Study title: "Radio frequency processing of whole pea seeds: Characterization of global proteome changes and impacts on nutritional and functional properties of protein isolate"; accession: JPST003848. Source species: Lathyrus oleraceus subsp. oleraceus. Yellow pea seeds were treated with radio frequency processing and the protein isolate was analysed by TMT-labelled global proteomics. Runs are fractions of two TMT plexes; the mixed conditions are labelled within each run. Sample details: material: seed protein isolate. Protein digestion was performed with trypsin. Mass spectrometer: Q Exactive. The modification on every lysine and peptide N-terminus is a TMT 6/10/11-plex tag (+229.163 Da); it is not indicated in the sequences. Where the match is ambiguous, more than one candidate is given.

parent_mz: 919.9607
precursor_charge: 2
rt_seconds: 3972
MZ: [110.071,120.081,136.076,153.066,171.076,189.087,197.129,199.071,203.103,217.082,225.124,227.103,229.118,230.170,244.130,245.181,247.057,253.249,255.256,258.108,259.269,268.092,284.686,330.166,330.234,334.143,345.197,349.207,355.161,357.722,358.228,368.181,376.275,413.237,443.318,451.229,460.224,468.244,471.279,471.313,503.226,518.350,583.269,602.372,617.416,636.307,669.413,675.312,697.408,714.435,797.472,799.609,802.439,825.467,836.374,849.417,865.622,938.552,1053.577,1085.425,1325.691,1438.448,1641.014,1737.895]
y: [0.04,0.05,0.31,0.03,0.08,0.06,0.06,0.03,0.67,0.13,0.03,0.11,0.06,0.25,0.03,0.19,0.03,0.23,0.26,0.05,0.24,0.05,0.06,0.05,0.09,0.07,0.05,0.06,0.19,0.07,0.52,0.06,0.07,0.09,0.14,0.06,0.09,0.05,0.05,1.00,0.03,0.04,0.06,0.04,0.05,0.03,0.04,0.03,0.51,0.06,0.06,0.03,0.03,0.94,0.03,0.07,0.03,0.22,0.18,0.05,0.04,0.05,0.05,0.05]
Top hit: QLPEQIDTSTYMPS [high, 99%]
Mods: only the fixed ones
Calculated monoisotopic mass: 1837.8971 Da
Matched intensity: 69%
Neutral mass: 1837.907 Da
Peak identities:
203.103 → y2
334.143 → y3
358.228 → b1
471.313 → b2
697.408 → b4
825.467 → b5
938.552 → b6
1053.577 → b7
330.234 → a1
443.318 → a2
669.413 → a4
797.472 → a5
171.076 → int TS-H2O
189.087 → int TS
199.071 → int DT-H2O
217.082 → int DT
227.103 → int PE
229.118 → int ID
258.108 → int EQ
330.166 → int IDT
355.161 → int PEQ
468.244 → int LPEQ
583.269 → int PEQID
136.076 → imm. Y
230.170 → whole tag